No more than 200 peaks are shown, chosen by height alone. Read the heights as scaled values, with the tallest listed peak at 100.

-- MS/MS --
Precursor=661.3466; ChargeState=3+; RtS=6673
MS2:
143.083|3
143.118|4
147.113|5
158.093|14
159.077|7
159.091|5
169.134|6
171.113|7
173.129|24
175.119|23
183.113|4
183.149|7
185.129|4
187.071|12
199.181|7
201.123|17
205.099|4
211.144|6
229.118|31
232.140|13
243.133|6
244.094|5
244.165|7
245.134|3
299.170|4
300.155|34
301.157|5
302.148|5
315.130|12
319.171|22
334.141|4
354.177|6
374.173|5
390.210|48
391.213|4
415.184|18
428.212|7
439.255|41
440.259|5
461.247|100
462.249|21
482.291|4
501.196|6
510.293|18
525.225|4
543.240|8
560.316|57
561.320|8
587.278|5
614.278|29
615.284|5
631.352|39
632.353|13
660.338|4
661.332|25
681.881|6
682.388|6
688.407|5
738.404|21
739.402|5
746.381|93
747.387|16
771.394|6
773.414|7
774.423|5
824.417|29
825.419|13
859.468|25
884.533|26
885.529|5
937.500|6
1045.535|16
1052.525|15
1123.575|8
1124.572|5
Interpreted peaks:
175.119 y1
232.140 y2
319.171 y3
390.210 y4
461.247 y5
560.316 y6
631.352 y7
746.381 y8
859.468 y9
1045.535 y11
229.118 b2
300.155 b3
428.212 b4
543.240 b5
614.278 b6
824.417 b8
937.500 b9
1052.525 b10
158.093 y1-NH3
302.148 y3-NH3
525.225 b5-H2O
201.123 a2
143.083 int. AA
143.118 int. AV-CO
159.077 int. AS
171.113 int. AV
183.149 int. PL-CO
185.129 int. AL
187.071 int. DA
211.144 int. PL
244.094 int. QD
315.130 int. DAQ
415.184 int. DALD
439.255 int. PLLD
510.293 int. PLLDA
301.157 b3 iso1
391.213 y4 iso1
440.259 int. PLLD iso1
462.249 y5 iso1
561.320 y6 iso1
615.284 b6 iso1
632.353 y7 iso1
747.387 y8 iso1
825.419 b8 iso1
Ranked matches:
1. LDAQDAPLLDALDAVAASGR (very high, 99%)
Chemical formula: C84H140N24O31
Monoisotopic mass: 1981.0116 Da
Backbone bonds with an ion: 17 of 19
Protein match: Glutamate--cysteine ligase (MXAN_5806, Q1D080)
Position in protein: 401-420
Neutral mass: 1981.018 Da

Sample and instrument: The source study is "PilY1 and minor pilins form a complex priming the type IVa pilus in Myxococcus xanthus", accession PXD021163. Taxon: Myxococcus xanthus DK 1622. The sample: strain: DK1622 derivative. Protease for the digest: trypsin. Instrument | Q Exactive.